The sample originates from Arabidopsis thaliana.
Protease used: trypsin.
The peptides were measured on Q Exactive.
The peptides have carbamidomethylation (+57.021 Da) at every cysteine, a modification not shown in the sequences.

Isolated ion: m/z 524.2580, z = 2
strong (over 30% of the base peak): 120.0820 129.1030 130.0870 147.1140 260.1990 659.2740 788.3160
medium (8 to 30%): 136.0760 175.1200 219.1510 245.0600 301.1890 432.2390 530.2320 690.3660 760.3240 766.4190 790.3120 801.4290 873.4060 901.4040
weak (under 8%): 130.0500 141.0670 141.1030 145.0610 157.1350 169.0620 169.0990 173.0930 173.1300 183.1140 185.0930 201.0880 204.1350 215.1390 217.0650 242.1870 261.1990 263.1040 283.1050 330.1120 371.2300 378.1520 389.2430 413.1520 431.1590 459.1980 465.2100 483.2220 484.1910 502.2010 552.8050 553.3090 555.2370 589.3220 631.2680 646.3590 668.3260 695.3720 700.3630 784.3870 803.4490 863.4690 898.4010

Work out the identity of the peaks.
788.3160 [b_7]; 147.1140 [y_1]; 129.1030 [y_1-H2O]; 659.2740 [b_6]; 130.0870 [y_1-NH3]; 260.1990 [y_2]; 760.3240 [a_7]; 901.4040 [b_8]; 530.2320 [b_5]; 873.4060 [a_8]; 245.0600 [b_2]; 690.3660 [y_6]; 242.1870 [y_2-H2O]; 217.0650 [a_2]; 371.2300 [y_3-H2O]; 803.4490 [y_7]; 589.3220 [y_5]; 389.2430 [y_3]; 173.0930 [TA internal]; 201.0880 [AE internal]; 459.1980 [b_4]; 215.1390 [LT internal]

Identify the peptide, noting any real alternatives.
M[Oxidation]D[Dehydrated]LTAEELK
Estimated probability: 0.90

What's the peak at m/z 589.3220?
m/z 589.3220 is due to y_5, that is, the last 5 residues (AEELK), charge 1+.